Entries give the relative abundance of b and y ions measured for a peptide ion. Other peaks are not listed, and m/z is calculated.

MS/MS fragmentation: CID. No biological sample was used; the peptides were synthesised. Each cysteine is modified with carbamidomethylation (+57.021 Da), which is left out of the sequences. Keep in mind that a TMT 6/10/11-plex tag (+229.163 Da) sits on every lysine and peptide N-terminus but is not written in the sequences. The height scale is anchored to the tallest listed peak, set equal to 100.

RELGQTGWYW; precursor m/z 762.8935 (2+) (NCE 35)
1320.690 (8) = b9
1157.626 (28) = b8
1139.516 (1) = y9
1010.473 (2) = y8
971.547 (14) = b7
914.526 (4) = b6
897.389 (4) = y7
813.478 (10) = b5
712.309 (5) = y5
685.419 (4) = b4
660.849 (100) = b9^2
628.398 (6) = b3
611.261 (3) = y4
579.317 (74) = b8^2
515.314 (6) = b2
486.277 (14) = b7^2
457.766 (5) = b6^2
407.243 (3) = b5^2
386.271 (5) = b1
368.160 (13) = y2

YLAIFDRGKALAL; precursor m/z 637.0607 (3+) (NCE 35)
1522.915 (1) = b9
1219.736 (1) = y9
957.641 (5) = y7
952.534 (42) = b6
889.540 (3) = b12^2
854.022 (3) = b11^2
837.507 (7) = b5
801.540 (20) = y6
797.479 (5) = b10^2
761.961 (5) = b9^2
758.974 (42) = y12^2
744.518 (3) = y5
702.432 (25) = y11^2
690.439 (34) = b4
666.914 (6) = y10^2
610.372 (7) = y9^2
577.355 (27) = b3
554.821 (14) = b7^2
536.837 (4) = y8^2
506.318 (12) = b2
479.324 (100) = y7^2
393.234 (14) = b1

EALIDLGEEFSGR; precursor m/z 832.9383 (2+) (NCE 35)
1490.758 (2) = b12
1346.704 (2) = b10
1306.664 (11) = y12
1235.627 (12) = y11
1199.636 (14) = b9
1122.543 (15) = y10
1070.593 (10) = b8
1009.458 (18) = y9
941.551 (6) = b7
894.432 (100) = y8
884.529 (11) = b6
781.348 (11) = y7
771.445 (97) = b5
724.326 (2) = y6
656.418 (17) = b4
595.283 (13) = y5
561.775 (1) = y10^2
543.334 (29) = b3
466.241 (14) = y4
430.250 (24) = b2
359.213 (14) = b1
319.172 (1) = y3

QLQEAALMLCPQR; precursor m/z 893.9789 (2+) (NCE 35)
1612.839 (6) = b12
1429.729 (40) = y12
1387.728 (17) = b10
1316.645 (28) = y11
1227.697 (24) = b9
1188.586 (25) = y10
1114.613 (29) = b8
1059.544 (74) = y9
988.507 (29) = y8
983.572 (37) = b7
917.470 (24) = y7
870.488 (37) = b6
804.385 (30) = y6
799.451 (32) = b5
728.414 (100) = b4
715.368 (3) = y12^2
673.345 (13) = y5
658.826 (1) = y11^2
599.371 (20) = b3
560.261 (21) = y4
530.276 (1) = y9^2
471.313 (19) = b2
400.230 (12) = y3
358.229 (26) = b1
303.178 (1) = y2

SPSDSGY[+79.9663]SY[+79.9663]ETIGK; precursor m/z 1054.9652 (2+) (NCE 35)
1792.728 (30) = y13
1733.655 (8) = b13
1695.675 (11) = y12
1676.633 (10) = b12
1608.643 (6) = y11
1563.549 (3) = b11
1493.616 (84) = y10
1462.501 (9) = b10
1406.584 (10) = y9
1349.563 (6) = y8
1333.459 (3) = b9
1106.533 (13) = y7
1090.429 (2) = b8
1019.501 (19) = y6
1003.397 (19) = b7
896.868 (10) = y13^2
848.341 (4) = y12^2
776.472 (12) = y5
760.367 (9) = b6
747.312 (3) = y10^2
703.346 (12) = b5
675.285 (1) = y8^2
647.429 (20) = y4
616.314 (100) = b4
553.770 (1) = y7^2
546.381 (11) = y3
501.287 (9) = b3
433.297 (44) = y2
414.255 (9) = b2
376.276 (15) = y1
317.202 (18) = b1

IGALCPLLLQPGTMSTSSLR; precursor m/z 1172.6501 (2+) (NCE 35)
1945.025 (3) = y18
1873.987 (8) = y17
1760.903 (24) = y16
1694.953 (1) = b14
1600.873 (63) = y15
1563.913 (1) = b13
1503.820 (4) = y14
1390.736 (18) = y13
1308.791 (48) = b10
1277.652 (37) = y12
1180.733 (18) = b9
1067.648 (46) = b8
1036.509 (100) = y10
1001.527 (2) = y19^2
954.564 (28) = b7
939.456 (6) = y9
882.435 (2) = y8
841.480 (3) = b6
781.387 (4) = y7
744.428 (43) = b5
650.347 (3) = y6
584.397 (23) = b4
563.315 (1) = y5
471.313 (25) = b3
400.276 (10) = b2
343.254 (4) = b1

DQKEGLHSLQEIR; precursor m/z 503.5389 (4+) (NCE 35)
882.479 (2) = y7
745.420 (29) = y6
733.922 (4) = b9^2
677.380 (6) = b8^2
658.388 (16) = y5
633.864 (13) = b7^2
613.012 (11) = b12^3
575.318 (100) = b11^3
565.335 (59) = b6^2
556.319 (6) = y12^3
545.304 (30) = y4
532.303 (25) = b10^3
526.796 (32) = y9^2
508.792 (11) = b5^2
489.617 (8) = b9^3
480.282 (41) = b4^2
473.256 (1) = b2
451.922 (44) = b8^3
441.743 (11) = y7^2
422.912 (34) = b7^3
417.246 (9) = y3
415.760 (3) = b3^2
373.214 (1) = y6^2
345.197 (8) = b1
288.203 (50) = y2
273.156 (1) = y4^2
175.119 (5) = y1

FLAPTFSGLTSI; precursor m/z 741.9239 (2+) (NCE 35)
1264.714 (6) = b10
1163.666 (25) = b9
1050.582 (8) = b8
993.525 (23) = y10
922.488 (58) = y9
906.529 (17) = b6
759.460 (12) = b5
724.388 (100) = y7
658.413 (25) = b4
577.319 (10) = y6
561.360 (83) = b3
490.287 (23) = y5
377.239 (4) = b1
320.182 (8) = y3

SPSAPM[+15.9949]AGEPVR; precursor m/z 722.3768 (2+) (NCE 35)
1269.635 (8) = b11
1127.551 (100) = y11
1073.513 (56) = b9
1030.499 (4) = y10
944.471 (4) = b8
943.467 (5) = y9
887.449 (7) = b7
872.429 (32) = y8
816.412 (5) = b6
775.377 (1) = y7
669.377 (15) = b5
628.341 (11) = y6
572.324 (45) = b4
564.279 (7) = y11^2
557.304 (7) = y5
501.287 (11) = b3
500.283 (3) = y4
436.718 (3) = y8^2
371.240 (55) = y3
317.202 (73) = b1

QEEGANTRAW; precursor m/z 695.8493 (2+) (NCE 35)
1115.564 (2) = b8
1033.470 (29) = y9
959.463 (12) = b7
904.427 (36) = y8
858.415 (26) = b6
775.385 (55) = y7
744.373 (24) = b5
718.363 (6) = y6
673.335 (41) = b4
647.326 (12) = y5
616.314 (48) = b3
593.804 (31) = b9^2
558.286 (100) = b8^2
533.283 (12) = y4
517.239 (2) = y9^2
487.271 (38) = b2
432.235 (4) = y3
388.196 (1) = y7^2
359.685 (7) = y6^2
358.229 (22) = b1
276.134 (9) = y2
205.097 (4) = y1

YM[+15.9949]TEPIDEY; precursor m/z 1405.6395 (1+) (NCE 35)
1224.566 (35) = b8
1095.523 (100) = b7
1013.413 (3) = y8
980.496 (17) = b6
867.412 (3) = b5
770.359 (49) = b4
641.317 (4) = b3
636.288 (5) = y5
540.269 (3) = b2
393.234 (1) = b1